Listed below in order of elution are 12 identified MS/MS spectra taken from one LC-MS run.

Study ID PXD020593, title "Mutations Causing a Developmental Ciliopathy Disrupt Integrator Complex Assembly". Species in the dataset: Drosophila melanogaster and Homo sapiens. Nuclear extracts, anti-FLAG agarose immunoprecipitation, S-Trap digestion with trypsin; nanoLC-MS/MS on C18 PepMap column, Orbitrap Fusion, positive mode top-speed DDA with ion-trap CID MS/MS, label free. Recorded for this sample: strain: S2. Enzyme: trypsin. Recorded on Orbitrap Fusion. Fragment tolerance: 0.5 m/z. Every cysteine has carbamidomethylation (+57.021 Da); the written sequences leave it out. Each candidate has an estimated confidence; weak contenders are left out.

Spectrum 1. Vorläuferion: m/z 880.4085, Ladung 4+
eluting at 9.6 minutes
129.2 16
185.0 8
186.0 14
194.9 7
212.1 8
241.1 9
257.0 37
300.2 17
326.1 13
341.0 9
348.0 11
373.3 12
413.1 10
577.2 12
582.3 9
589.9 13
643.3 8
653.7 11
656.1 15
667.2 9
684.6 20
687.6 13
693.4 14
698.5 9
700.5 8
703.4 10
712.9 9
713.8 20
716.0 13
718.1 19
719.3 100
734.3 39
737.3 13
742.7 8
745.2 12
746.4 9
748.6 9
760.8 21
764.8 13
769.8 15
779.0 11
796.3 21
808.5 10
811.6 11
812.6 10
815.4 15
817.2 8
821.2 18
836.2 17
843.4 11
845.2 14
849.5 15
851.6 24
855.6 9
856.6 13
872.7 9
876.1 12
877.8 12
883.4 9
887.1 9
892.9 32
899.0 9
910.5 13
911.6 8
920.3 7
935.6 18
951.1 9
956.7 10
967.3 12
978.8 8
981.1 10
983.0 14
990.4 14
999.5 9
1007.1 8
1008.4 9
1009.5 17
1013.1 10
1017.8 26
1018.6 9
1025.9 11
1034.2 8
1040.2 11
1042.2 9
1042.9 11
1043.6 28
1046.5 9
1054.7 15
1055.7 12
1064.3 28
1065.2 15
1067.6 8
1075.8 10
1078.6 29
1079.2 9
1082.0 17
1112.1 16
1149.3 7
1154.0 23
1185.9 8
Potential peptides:
1. RLAGDQTEEQKQQQGSAGGNAAGSAAEGSGSGNASNK	high, 98%
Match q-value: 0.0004 | Organism: Drosophila melanogaster | Neutral mass: 3517.605 Da
Labelled peaks:
| m/z | ion |
|---|---|
| 257.0 | b5++ |
| 341.0 | b3 |
| 348.0 | y3 |
| 719.3 | b21+++ |
| 734.3 | y8 |
| 742.7 | b22+++ |
| 821.2 | y9 or b14++ |
| 849.5 | b15++ |
| 876.1 | p-H2O++++ |
| 892.9 | b16++ |
| 1149.3 | y13 |

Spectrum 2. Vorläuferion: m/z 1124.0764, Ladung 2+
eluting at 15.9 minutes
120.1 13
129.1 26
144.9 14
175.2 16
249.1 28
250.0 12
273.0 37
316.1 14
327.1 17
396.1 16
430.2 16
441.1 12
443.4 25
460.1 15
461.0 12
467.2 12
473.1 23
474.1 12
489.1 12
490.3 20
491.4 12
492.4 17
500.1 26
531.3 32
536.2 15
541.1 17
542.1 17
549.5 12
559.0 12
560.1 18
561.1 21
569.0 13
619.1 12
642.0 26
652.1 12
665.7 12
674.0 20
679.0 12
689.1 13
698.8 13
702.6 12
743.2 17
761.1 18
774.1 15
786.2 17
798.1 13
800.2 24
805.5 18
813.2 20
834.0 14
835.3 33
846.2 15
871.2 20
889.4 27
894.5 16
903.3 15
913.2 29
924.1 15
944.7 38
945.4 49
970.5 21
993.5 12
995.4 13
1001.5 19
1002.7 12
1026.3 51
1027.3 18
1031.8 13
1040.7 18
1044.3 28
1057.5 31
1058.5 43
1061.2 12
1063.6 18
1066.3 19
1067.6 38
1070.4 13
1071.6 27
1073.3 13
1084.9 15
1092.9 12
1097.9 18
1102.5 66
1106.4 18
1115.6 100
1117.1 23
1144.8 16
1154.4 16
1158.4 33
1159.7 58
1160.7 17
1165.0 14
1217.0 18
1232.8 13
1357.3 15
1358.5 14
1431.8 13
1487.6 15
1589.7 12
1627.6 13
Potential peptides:
1. DKDTVTTGASITPNVKEESVR	high, 99%
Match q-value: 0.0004 | Organism: Drosophila melanogaster | Neutral mass: 2246.138 Da
Labelled peaks:
| m/z | ion |
|---|---|
| 175.2 | y1 |
| 460.1 | b4 |
| 473.1 | y4-NH3 |
| 490.3 | y4 |
| 531.3 | a5 |
| 541.1 | b5-H2O |
| 542.1 | b5-NH3 |
| 619.1 | y5 |
| 743.2 | b7-H2O |
| 800.2 | b8-H2O |
| 846.2 | y7 |
| 871.2 | b9-H2O |
| 889.4 | b9 |
| 894.5 | y17++ |
| 945.4 | y18++ |
| 1057.5 | y9 |
| 1158.4 | y10 |

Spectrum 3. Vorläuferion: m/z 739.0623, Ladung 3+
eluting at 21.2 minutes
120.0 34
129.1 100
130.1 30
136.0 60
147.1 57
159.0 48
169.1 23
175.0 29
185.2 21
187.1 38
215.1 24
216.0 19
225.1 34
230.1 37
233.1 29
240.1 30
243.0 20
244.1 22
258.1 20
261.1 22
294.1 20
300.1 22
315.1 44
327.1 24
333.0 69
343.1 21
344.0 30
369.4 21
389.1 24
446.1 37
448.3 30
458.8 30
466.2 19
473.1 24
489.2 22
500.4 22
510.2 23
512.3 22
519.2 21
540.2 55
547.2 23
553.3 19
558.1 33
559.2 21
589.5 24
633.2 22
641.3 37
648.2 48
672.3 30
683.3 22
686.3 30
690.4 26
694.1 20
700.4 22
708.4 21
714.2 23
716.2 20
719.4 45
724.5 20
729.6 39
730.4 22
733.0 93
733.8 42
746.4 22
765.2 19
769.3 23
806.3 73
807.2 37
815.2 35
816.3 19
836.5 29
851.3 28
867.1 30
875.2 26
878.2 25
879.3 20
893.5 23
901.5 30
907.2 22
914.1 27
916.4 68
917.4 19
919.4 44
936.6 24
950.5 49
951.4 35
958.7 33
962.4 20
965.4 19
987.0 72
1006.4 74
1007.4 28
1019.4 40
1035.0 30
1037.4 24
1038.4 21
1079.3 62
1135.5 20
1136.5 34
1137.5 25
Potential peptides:
1. [+42.0106]-SLGNARPLVSVYTEKNEPAK	high, 99%
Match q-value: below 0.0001 | Neutral mass: 2214.165 Da
Labelled peaks:
| m/z | ion |
|---|---|
| 136.0 | Imm-Y |
| 147.1 | y1 |
| 215.1 | a2 |
| 225.1 | b2-H2O |
| 243.0 | b2 |
| 300.1 | b3 |
| 315.1 | y3 |
| 458.8 | y8++ |
| 519.2 | b10++ |
| 540.2 | y9++ or y5-H2O |
| 558.1 | y5 |
| 633.2 | y11++ |
| 641.3 | b6 |
| 683.3 | y12++ |
| 686.3 | y6 |
| 733.0 | p-H2O+++ |
| 815.2 | y7 |
| 816.3 | y7 isotope |
| 901.5 | y16++ |
| 916.4 | y8 |
| 917.4 | y8 isotope |
| 950.5 | b9 |
| 951.4 | b9 isotope |
| 958.7 | y17++ |
| 987.0 | y18++ |
| 1037.4 | b10 |
| 1079.3 | y9 |
| 1136.5 | b11 |
| 1137.5 | b11 isotope |

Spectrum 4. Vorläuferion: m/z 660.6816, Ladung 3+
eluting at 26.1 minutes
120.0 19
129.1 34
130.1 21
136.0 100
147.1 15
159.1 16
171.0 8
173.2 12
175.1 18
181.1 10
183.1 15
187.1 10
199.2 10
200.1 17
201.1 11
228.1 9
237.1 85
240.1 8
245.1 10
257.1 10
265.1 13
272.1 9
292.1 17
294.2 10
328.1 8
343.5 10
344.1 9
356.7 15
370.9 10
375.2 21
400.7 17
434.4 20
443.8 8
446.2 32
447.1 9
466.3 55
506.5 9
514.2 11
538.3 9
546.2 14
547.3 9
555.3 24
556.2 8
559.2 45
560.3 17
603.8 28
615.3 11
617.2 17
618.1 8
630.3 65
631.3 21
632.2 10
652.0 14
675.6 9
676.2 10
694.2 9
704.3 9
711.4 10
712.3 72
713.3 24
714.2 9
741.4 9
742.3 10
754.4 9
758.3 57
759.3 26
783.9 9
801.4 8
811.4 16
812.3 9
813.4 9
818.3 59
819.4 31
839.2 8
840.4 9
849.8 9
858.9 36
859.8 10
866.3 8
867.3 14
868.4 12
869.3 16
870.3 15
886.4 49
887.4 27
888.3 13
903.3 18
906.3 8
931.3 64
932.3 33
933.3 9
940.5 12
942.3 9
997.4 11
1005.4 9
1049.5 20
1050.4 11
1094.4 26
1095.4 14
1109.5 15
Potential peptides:
1. RLEM[+15.9949]ASNLYQQALASLR	high, 99%
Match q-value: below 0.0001 | Organism: Drosophila melanogaster | Neutral mass: 1979.023 Da
Labelled peaks:
| m/z | ion |
|---|---|
| 129.1 | a1 |
| 136.0 | Imm-Y |
| 175.1 | y1 |
| 200.1 | b3++ |
| 375.2 | y3 |
| 443.8 | y8++ |
| 446.2 | y4 |
| 447.1 | y4 isotope |
| 466.3 | b8++ |
| 546.2 | b4 |
| 559.2 | y5 |
| 560.3 | y5 isotope |
| 617.2 | b5 |
| 618.1 | b5 isotope |
| 630.3 | y6 |
| 631.3 | y6 isotope |
| 676.2 | a6 or b11++ |
| 704.3 | b6 |
| 711.4 | b12++ |
| 741.4 | y7-NH3 |
| 758.3 | y7 |
| 759.3 | y7 isotope |
| 818.3 | b7 |
| 819.4 | b7 isotope |
| 886.4 | y8 |
| 887.4 | y8 isotope |
| 931.3 | b8 |
| 932.3 | b8 isotope |
| 1049.5 | y9 |
| 1050.4 | y9 isotope |
| 1094.4 | b9 |
| 1095.4 | b9 isotope |

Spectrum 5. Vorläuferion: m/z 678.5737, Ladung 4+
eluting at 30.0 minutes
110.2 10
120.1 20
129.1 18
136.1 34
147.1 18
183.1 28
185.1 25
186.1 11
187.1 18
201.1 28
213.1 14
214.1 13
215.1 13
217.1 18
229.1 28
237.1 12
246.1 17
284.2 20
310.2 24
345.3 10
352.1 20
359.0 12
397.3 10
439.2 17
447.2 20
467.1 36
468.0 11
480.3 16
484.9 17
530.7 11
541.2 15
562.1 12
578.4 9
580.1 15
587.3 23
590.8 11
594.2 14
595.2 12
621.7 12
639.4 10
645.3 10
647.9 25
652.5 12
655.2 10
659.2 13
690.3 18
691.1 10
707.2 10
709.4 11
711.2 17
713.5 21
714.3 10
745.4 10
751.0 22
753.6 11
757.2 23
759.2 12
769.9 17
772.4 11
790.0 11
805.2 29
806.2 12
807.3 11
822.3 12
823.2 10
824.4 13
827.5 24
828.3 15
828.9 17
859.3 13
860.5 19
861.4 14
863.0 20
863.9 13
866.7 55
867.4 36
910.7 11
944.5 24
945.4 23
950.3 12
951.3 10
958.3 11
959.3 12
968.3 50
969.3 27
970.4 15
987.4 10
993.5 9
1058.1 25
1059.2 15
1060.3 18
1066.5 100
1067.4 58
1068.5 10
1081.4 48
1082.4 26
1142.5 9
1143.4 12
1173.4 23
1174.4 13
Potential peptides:
1. LDDVHPFYADLMNVLYDKDHYK	high, 99%
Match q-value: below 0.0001 | Neutral mass: 2710.266 Da
Labelled peaks:
| m/z | ion |
|---|---|
| 120.1 | Imm-F |
| 136.1 | Imm-Y |
| 147.1 | y1 |
| 229.1 | b2 |
| 310.2 | y2 |
| 447.2 | y3 |
| 562.1 | y4 |
| 580.1 | b5 |
| 587.3 | b10++ |
| 659.2 | b6-H2O |
| 690.3 | y5 |
| 691.1 | y5 isotope |
| 709.4 | b12++ |
| 713.5 | y11++ |
| 769.9 | y12++ |
| 805.2 | y6 |
| 824.4 | b7 |
| 827.5 | y13++ |
| 863.0 | y14++ |
| 866.7 | y21+++ |
| 944.5 | y15++ |
| 950.3 | y7-H2O |
| 968.3 | y7 |
| 987.4 | b8 |
| 1066.5 | y17++ |
| 1081.4 | y8 |
| 1082.4 | y8 isotope |
| 1173.4 | b10 |
| 1174.4 | b10 isotope |

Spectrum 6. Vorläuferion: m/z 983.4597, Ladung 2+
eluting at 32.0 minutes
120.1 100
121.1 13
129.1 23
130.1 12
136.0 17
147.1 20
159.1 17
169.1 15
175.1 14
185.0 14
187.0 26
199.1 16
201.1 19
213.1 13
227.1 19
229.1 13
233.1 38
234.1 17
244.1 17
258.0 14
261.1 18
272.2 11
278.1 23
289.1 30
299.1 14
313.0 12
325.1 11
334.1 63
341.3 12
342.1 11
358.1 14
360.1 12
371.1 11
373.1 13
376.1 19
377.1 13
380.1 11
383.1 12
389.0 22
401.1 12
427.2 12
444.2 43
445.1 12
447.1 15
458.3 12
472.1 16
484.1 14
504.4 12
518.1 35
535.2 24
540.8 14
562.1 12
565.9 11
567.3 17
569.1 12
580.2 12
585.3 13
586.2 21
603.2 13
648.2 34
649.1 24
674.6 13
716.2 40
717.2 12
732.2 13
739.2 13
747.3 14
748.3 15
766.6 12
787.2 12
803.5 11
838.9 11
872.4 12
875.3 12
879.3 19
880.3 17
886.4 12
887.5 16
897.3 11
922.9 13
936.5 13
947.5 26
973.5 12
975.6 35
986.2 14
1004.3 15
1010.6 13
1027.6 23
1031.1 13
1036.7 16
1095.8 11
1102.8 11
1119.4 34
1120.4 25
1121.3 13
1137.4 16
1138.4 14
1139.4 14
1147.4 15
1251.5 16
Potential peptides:
1. DAFLDEGVDEQVLQEMK	high, 99%
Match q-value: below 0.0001 | Neutral mass: 1964.905 Da
Labelled peaks:
| m/z | ion |
|---|---|
| 120.1 | Imm-F |
| 129.1 | y1-H2O |
| 147.1 | y1 |
| 159.1 | a2 |
| 169.1 | b2-H2O |
| 187.0 | b2 |
| 261.1 | y2-NH3 |
| 278.1 | y2 |
| 334.1 | b3 |
| 447.1 | b4 |
| 535.2 | y4 |
| 562.1 | b5 |
| 648.2 | y5 |
| 747.3 | y6 |
| 748.3 | b7 |
| 875.3 | y7 |
| 1004.3 | y8 |
| 1119.4 | y9 |
| 1120.4 | y9 isotope |

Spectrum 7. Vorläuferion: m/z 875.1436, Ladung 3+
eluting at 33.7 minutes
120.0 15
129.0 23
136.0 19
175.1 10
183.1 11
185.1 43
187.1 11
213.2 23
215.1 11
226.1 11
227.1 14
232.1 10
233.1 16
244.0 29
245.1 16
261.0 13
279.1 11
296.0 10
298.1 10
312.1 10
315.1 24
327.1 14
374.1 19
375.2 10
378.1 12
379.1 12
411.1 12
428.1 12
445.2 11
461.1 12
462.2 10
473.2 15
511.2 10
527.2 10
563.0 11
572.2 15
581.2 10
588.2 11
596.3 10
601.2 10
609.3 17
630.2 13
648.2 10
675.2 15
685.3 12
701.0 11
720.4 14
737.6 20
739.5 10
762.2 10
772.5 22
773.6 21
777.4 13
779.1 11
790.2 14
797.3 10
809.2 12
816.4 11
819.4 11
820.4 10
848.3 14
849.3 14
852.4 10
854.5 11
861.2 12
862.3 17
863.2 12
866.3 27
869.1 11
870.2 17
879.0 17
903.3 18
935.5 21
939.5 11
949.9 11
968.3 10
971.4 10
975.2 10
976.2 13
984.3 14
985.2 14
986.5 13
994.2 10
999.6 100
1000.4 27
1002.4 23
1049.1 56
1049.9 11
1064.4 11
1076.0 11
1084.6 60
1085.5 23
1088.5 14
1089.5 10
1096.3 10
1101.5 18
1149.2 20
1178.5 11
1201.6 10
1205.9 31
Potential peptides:
1. VLNEAVGALMWHTIILTKEDLEK	high, 99%
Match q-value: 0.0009 | Organism: Drosophila melanogaster | Neutral mass: 2622.409 Da
Labelled peaks:
| m/z | ion |
|---|---|
| 185.1 | a2 |
| 213.2 | b2 |
| 327.1 | b3 |
| 527.2 | b5 |
| 720.4 | y12++ |
| 862.3 | y7 |
| 863.2 | y7 isotope |
| 879.0 | y14++ |
| 935.5 | y15++ |
| 971.4 | y16++ |
| 999.6 | y17++ |
| 1049.1 | y18++ |
| 1084.6 | y19++ |
| 1088.5 | y9 |
| 1089.5 | y9 isotope |
| 1149.2 | y20++ |
| 1201.6 | y10 |
| 1205.9 | y21++ |

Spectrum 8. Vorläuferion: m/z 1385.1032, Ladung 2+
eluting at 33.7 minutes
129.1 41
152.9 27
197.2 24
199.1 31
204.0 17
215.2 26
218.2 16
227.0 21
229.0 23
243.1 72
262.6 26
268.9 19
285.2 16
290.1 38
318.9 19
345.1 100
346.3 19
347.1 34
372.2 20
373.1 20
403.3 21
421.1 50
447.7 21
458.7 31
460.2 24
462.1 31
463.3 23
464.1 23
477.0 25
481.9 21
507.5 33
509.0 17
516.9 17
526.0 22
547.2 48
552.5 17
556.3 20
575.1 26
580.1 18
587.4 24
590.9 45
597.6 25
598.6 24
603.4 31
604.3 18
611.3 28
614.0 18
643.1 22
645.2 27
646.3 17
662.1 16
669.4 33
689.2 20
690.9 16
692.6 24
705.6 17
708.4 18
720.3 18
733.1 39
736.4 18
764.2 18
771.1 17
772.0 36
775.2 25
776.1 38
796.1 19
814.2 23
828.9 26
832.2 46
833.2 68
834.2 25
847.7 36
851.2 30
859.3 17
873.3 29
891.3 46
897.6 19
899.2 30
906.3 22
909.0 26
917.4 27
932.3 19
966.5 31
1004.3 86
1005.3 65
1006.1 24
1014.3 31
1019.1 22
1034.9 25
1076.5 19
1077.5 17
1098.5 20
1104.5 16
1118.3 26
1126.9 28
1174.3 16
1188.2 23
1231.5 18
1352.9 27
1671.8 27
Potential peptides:
1. EVLECWDFNMQAELGDGDISDPTK	fairly high, 90%
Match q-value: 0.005 | Organism: Drosophila melanogaster | Neutral mass: 2768.192 Da
Labelled peaks:
| m/z | ion |
|---|---|
| 129.1 | y1-H2O |
| 229.0 | b2 |
| 345.1 | y3 |
| 460.2 | y4 |
| 547.2 | y5 |
| 775.2 | y7 |
| 832.2 | y8 |
| 932.3 | b7 |
| 1004.3 | y10 |
| 1005.3 | y10 isotope |

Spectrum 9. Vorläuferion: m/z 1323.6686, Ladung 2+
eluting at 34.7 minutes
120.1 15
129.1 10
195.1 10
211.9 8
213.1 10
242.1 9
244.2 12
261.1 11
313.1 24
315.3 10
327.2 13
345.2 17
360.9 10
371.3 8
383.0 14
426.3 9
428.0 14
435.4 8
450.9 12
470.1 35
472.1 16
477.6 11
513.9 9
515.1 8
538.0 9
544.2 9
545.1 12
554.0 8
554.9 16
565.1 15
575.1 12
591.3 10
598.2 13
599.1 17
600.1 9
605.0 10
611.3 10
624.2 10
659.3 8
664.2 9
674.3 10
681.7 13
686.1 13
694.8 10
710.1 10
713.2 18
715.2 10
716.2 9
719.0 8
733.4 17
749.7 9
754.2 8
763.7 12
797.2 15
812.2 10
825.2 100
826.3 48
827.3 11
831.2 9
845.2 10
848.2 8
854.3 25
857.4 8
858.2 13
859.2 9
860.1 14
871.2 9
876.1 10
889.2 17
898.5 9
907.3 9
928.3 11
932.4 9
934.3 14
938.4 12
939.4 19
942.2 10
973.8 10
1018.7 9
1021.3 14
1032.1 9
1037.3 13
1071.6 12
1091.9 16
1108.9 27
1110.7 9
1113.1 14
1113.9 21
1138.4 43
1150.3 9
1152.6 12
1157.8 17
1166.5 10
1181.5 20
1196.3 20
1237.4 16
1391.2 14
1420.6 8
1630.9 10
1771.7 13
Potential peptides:
1. LGDDPNTYYVVATSLVIPEEPEPK	high, 99%
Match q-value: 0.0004 | Organism: Drosophila melanogaster | Neutral mass: 2645.323 Da
Labelled peaks:
| m/z | ion |
|---|---|
| 383.0 | b4-H2O |
| 470.1 | y4 |
| 599.1 | y5 |
| 600.1 | y5 isotope |
| 713.2 | b7 |
| 825.2 | y7 |
| 826.3 | y7 isotope |
| 848.2 | a8 |
| 858.2 | b8-H2O |
| 876.1 | b8 |
| 938.4 | y8 |
| 1021.3 | b9-H2O |
| 1037.3 | y9 |
| 1138.4 | b10 |
| 1237.4 | b11 |

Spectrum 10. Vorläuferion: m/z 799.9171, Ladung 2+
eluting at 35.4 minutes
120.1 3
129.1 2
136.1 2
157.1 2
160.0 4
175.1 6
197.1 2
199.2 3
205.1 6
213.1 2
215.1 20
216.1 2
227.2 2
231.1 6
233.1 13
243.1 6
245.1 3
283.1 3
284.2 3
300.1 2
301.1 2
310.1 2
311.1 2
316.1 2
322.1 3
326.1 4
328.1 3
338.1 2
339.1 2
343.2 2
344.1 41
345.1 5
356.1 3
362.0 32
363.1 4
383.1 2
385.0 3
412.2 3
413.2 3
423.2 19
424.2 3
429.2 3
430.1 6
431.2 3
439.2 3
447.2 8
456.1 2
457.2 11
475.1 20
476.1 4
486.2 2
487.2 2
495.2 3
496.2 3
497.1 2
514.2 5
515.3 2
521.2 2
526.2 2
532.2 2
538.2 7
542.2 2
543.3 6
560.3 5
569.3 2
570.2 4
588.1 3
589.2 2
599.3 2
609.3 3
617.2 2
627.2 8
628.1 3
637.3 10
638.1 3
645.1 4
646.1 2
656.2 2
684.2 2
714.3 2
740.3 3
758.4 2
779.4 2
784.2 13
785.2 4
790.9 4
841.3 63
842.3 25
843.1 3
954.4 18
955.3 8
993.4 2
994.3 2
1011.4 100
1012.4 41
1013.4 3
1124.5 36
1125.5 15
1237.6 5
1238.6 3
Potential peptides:
1. MTELLGLGFVDTFR	high, 99%
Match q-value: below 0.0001 | Organism: Drosophila melanogaster | Neutral mass: 1597.820 Da
Labelled peaks:
| m/z | ion |
|---|---|
| 120.1 | Imm-F |
| 175.1 | y1 |
| 205.1 | a2 |
| 215.1 | b2-H2O |
| 233.1 | b2 |
| 322.1 | y2 |
| 344.1 | b3-H2O |
| 362.0 | b3 |
| 363.1 | b3 isotope |
| 423.2 | y3 |
| 424.2 | y3 isotope |
| 447.2 | a4 |
| 457.2 | b4-H2O |
| 475.1 | b4 |
| 476.1 | b4 isotope |
| 521.2 | y4-NH3 |
| 538.2 | y4 |
| 560.3 | a5 |
| 570.2 | b5-H2O |
| 588.1 | b5 |
| 617.2 | a6 |
| 627.2 | b6-H2O |
| 628.1 | b6-H2O isotope |
| 637.3 | y5 |
| 638.1 | y5 isotope |
| 740.3 | b7-H2O |
| 758.4 | b7 |
| 784.2 | y6 |
| 785.2 | y6 isotope |
| 841.3 | y7 |
| 842.3 | y7 isotope |
| 954.4 | y8 |
| 955.3 | y8 isotope |
| 993.4 | y9-H2O |
| 1011.4 | y9 |
| 1012.4 | y9 isotope |
| 1124.5 | y10 |
| 1125.5 | y10 isotope |
| 1237.6 | y11 |
| 1238.6 | y11 isotope |

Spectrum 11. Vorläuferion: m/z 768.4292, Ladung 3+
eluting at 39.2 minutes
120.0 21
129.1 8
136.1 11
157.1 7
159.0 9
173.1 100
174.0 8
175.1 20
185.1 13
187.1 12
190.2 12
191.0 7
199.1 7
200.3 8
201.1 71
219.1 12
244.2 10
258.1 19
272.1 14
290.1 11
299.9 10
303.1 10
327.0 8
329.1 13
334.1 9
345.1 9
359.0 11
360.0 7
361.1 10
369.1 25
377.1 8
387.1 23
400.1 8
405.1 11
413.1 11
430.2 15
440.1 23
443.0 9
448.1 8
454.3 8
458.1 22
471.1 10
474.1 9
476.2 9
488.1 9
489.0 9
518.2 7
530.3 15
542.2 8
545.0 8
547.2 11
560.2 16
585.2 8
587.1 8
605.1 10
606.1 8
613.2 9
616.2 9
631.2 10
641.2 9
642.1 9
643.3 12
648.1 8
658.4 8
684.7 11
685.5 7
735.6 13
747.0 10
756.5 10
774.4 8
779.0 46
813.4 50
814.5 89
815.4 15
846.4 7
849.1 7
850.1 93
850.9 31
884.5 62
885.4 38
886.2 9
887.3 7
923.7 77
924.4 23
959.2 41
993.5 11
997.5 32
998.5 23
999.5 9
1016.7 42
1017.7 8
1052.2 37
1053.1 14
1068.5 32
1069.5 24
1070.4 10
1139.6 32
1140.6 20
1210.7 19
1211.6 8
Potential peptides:
1. SLADAFAASTSAAAAIAGLINLKR	high, 99%
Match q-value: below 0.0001 | Neutral mass: 2302.266 Da
Labelled peaks:
| m/z | ion |
|---|---|
| 120.0 | Imm-F |
| 157.1 | y1-H2O |
| 173.1 | a2 |
| 175.1 | y1 |
| 201.1 | b2 |
| 244.2 | a3 |
| 272.1 | b3 |
| 303.1 | y2 |
| 387.1 | b4 |
| 440.1 | b5-H2O |
| 458.1 | b5 |
| 530.3 | y4 |
| 547.2 | b12++ |
| 587.1 | b6-H2O |
| 616.2 | y19+++ |
| 641.2 | y13++ |
| 643.3 | y5 |
| 658.4 | b7-H2O |
| 735.6 | y15++ |
| 756.5 | y6 |
| 774.4 | b18++ |
| 779.0 | y16++ |
| 813.4 | y7 |
| 814.5 | y17++ |
| 850.1 | y18++ |
| 884.5 | y8 |
| 885.4 | y8 isotope |
| 923.7 | y19++ |
| 959.2 | y20++ |
| 997.5 | y9 |
| 998.5 | y9 isotope |
| 1016.7 | y21++ |
| 1052.2 | y22++ |
| 1068.5 | y10 |
| 1069.5 | y10 isotope |
| 1139.6 | y11 |
| 1140.6 | y11 isotope |
| 1210.7 | y12 |
| 1211.6 | y12 isotope |

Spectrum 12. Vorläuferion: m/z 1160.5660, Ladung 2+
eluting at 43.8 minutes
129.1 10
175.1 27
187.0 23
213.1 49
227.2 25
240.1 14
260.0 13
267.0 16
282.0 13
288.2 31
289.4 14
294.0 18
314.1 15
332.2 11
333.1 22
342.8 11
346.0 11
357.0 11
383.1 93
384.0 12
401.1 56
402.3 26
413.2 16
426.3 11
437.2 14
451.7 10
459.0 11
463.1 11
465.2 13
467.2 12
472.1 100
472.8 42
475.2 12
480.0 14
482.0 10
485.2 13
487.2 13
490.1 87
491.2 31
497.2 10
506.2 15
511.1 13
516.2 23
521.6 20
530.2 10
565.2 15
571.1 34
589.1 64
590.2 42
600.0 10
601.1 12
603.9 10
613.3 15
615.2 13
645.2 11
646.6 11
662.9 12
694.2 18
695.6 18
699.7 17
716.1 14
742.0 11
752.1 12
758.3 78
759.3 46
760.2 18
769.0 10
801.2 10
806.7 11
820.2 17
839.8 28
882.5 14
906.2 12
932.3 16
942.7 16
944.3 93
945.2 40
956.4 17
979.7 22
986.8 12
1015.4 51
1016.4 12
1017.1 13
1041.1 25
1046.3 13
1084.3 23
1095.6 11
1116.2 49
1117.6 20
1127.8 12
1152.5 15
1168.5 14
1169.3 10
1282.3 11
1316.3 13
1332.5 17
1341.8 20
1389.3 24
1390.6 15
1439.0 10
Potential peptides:
1. [+42.0106]-TSTSAVDGGLGSETAWLEDLLR	high, 99%
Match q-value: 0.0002 | Organism: Drosophila melanogaster | Neutral mass: 2319.117 Da
Labelled peaks:
| m/z | ion |
|---|---|
| 175.1 | y1 |
| 288.2 | y2 |
| 383.1 | y3-H2O |
| 384.0 | y3-H2O isotope |
| 401.1 | y3 |
| 472.1 | b5-H2O |
| 490.1 | b5 |
| 491.2 | b5 isotope |
| 516.2 | y4 |
| 571.1 | b6-H2O |
| 589.1 | b6 |
| 645.2 | y5 |
| 758.3 | y6 |
| 759.3 | y6 isotope |
| 944.3 | y7 |
| 945.2 | y7 isotope |
| 1015.4 | y8 |
| 1016.4 | y8 isotope |
| 1332.5 | y11 |